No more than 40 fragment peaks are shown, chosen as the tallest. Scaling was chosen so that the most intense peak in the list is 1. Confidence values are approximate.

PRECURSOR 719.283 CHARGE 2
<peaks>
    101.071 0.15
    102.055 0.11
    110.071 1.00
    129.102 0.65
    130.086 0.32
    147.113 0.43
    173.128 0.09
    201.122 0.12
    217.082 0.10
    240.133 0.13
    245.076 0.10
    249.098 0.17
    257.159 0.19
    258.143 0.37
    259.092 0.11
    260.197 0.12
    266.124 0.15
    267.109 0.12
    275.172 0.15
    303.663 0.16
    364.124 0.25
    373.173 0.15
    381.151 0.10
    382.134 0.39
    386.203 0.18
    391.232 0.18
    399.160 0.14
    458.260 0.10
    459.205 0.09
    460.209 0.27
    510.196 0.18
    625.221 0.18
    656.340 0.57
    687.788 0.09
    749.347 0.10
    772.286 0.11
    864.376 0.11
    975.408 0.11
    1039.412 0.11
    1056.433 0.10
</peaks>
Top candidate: DEHQDFM[+15.9949]DEQK
Assignment confidence: near certain, 99%
Modified residues: oxidation on M7
Theoretical neutral mass: 1436.5514 Da
Cleavages seen: 7 of 10
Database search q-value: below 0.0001
Taxon: Homo sapiens
Measured neutral mass: 1436.551 Da
Marked peaks:
y1+ +K	147.113
y2+ +Q	275.172
y8+	1056.433
b2+ +DE	245.076
b3+ +H	382.134
b4+ +Q	510.196
b5+ +D	625.221
b6+ +F	772.286
y1-H2O+	129.102
y1-NH3+	130.086
y2-H2O+	257.159
y2-NH3+	258.143
y3-H2O+	386.203
y6-CH4SO+	749.347
y7-CH4SO+	864.376
y8-NH3+	1039.412
b3-H2O+	364.124
a2+	217.082
int(EH-H2O)	249.098
int(HQ)	266.124
int(EH)	267.109
int(HQD)	381.151
immonium Q	101.071
immonium E	102.055
immonium H	110.071

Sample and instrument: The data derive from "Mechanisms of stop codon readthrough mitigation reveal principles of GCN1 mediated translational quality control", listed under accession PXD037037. The study covers Caenorhabditis elegans and Homo sapiens. Digestion: trypsin. Instrument: Q Exactive HF, HCD.